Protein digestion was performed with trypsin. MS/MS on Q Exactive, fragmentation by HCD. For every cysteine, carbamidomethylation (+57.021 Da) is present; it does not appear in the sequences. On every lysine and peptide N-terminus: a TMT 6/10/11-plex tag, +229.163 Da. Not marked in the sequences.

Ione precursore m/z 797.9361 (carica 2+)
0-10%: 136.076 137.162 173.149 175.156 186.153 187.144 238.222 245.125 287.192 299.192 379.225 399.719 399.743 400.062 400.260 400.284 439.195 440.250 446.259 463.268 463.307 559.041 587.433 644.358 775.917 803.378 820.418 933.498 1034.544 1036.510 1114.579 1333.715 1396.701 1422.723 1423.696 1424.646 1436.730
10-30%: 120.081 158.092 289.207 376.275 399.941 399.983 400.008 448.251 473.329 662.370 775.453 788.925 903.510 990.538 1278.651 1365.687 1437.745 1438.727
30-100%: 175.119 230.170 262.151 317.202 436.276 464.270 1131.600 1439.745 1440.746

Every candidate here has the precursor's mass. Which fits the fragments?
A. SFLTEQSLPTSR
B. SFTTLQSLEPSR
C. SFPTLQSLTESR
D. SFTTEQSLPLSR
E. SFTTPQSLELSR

The answer is C, SFPTLQSLTESR. How many b and y ions match? 7 for A, 7 for B, 14 for C, 7 for D and 7 for E.

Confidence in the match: secure, 99%
What each peak is:
- whole tag, 230.170
- b_1, 317.202
- y_10, 1131.600
- y_2, 262.151
- b_2, 464.270
- y_1, 175.119
- a_2, 436.276
- b_4, 662.370
- b_5, 775.453
- prec-H2O 2+, 788.925
- a_1, 289.207
- y_11, 1278.651
- imm(F), 120.081
- b_6, 903.510
- b_7, 990.538
- y_1-NH3, 158.092
- y_7, 820.418
- y_2-NH3, 245.125
- b_2-H2O, 446.259
- y_9, 1034.544
- y_8, 933.498
- b_4-H2O, 644.358
- y_10-NH3, 1114.579
- int PTLQ, 440.250
- b_10, 1333.715
- y_7-NH3, 803.378